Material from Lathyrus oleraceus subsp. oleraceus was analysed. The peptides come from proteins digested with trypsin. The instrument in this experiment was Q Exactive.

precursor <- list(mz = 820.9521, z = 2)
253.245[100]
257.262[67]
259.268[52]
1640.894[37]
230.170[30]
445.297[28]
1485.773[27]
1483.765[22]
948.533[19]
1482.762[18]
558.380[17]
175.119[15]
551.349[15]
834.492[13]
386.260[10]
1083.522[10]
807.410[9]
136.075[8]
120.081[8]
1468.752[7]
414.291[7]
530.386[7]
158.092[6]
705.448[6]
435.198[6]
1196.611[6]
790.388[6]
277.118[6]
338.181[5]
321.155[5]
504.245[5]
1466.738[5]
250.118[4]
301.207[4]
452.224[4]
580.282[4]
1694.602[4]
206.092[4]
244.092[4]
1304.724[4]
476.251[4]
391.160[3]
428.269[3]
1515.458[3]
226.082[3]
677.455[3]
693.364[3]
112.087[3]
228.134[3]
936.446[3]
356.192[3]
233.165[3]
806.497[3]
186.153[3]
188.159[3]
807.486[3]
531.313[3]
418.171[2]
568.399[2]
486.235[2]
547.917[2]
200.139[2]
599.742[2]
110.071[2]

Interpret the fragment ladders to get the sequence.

Precursor neutral mass is 1639.890 Da (m/z 820.9521, charge state 2+).

y ions: C-terminus first, starting mass water plus a proton (19.018):
y1 175.119: +156.101 = R
y2 338.181: +163.062 = Y
y3 452.224: +114.043 = N
y4 580.282: +128.058 = Q
y5 693.364: +113.082 = L/I
y6 807.410: +114.046 = N
y7 936.446: +129.036 = E
y8 1083.522: +147.076 = F
y9 1196.611: +113.089 = L/I
What remains between the final y ion and the whole peptide (MH+)? 444.29 = a gap (could be K(+229.16) + S, in either order)

In the b series, reading runs from the N-terminus and begins at a proton (1.007):
b2 445.297: +444.290 = a gap (could be K(+229.16) + S, in either order)
b3 558.380: +113.083 = L/I
b4 705.448: +147.068 = F
b5 834.492: +129.044 = E
b6 948.533: +114.041 = N

Result: <gap 444.290>LFENLQNYR, incomplete where a mass is shown. Leu and Ile weigh the same, so both are written L.

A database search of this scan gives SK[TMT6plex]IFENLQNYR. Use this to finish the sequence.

Gap 444.290 -> SK[TMT6plex] (444.290)
The whole peptide comes to 1639.888 Da, against 1639.890 measured.

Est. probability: 99%
Peak assignments:
  175.12 y1+
  338.18 y2+
  452.22 y3+
  580.28 y4+
  693.36 y5+
  807.41 y6+
  936.45 y7+
  1083.52 y8+
  1196.61 y9+
  445.30 b2+
  558.38 b3+
  705.45 b4+
  834.49 b5+
  948.53 b6+
  531.31 b7++
  158.09 y1-NH3+
  321.16 y2-NH3+
  435.20 y3-NH3+
  790.39 y6-NH3+
  428.27 b2-NH3+
  530.39 a3+
  677.46 a4+
  806.50 a5+
  1640.89 prec+
  356.19 int. NLQ
  391.16 int. FEN
  504.25 int. IFEN
  112.09 immonium R-NH3
  120.08 immonium F
  136.08 immonium Y
  230.17 intact tag